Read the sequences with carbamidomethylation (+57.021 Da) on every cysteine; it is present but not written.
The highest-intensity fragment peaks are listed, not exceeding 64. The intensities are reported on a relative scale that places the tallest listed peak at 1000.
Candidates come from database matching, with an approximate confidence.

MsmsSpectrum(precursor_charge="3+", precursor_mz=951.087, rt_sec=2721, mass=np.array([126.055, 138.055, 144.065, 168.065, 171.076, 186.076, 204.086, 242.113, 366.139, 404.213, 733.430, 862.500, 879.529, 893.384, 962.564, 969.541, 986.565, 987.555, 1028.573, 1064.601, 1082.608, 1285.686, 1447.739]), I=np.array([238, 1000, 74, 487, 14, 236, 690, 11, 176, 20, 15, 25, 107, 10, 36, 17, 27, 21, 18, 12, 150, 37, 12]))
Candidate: no confident match
Precursor neutral mass: 2850.239 Da

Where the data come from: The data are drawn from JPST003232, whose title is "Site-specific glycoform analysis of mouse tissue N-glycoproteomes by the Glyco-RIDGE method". The sample is from Mus musculus. Recorded for this sample: material: kidney. Peptides were produced with trypsin as the protease. The data come from LTQ Orbitrap Velos.